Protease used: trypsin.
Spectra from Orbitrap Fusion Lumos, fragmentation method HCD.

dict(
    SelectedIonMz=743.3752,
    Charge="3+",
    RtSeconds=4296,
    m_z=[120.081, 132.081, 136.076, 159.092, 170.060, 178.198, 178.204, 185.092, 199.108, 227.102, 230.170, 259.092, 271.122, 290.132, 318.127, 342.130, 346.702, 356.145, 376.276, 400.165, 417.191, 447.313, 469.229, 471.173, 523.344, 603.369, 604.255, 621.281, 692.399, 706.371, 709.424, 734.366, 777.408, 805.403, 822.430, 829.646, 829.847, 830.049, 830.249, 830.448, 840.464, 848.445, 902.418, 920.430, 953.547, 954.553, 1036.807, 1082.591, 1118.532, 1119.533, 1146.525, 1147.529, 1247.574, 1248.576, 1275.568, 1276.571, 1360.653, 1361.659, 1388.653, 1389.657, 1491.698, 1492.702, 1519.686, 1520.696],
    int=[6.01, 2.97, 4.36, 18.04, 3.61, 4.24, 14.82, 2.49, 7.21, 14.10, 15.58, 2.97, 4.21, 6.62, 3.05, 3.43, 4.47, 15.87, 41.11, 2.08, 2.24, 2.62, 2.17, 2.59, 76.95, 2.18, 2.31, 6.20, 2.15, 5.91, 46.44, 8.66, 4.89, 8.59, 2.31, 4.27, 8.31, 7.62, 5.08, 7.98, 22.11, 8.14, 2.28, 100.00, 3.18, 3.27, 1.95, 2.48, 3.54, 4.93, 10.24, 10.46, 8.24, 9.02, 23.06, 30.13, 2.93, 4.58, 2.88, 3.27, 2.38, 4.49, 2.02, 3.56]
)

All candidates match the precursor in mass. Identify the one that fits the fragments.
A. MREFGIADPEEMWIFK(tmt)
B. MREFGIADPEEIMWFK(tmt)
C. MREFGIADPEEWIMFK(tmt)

B, sequence MREFGIADPEEIMWFK(tmt). Counting the matched b and y ions gives 11 for A, 15 for B and 11 for C.

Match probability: 0.99
Peaks accounted for:
ion	m/z
immonium F	120.08
immonium W	159.09
int. PE-CO	199.11
int. PE	227.10
cleaved tag	230.17
int. EE	259.09
b2-NH3	271.12
int. MW-CO	290.13
int. MW	318.13
int. DPE	342.13
y3-NH3(2+)	346.70
int. PEE	356.15
y1	376.28
b3-NH3	400.17
b3	417.19
int. PEEI	469.23
int. DPEE	471.17
y2	523.34
b5-NH3	604.26
b5	621.28
y3-NH3	692.40
a6	706.37
y3	709.42
b6	734.37
a7	777.41
b7	805.40
y4	840.46
b8-H2O	902.42
b8	920.43
y5	953.55
y5+i	954.55
y6	1082.59
a10	1118.53
a10+i	1119.53
b10	1146.53
b10+i	1147.53
a11	1247.57
a11+i	1248.58
b11	1275.57
b11+i	1276.57
a12	1360.65
a12+i	1361.66
b12	1388.65
b12+i	1389.66
a13	1491.70
b13	1519.69
b13+i	1520.70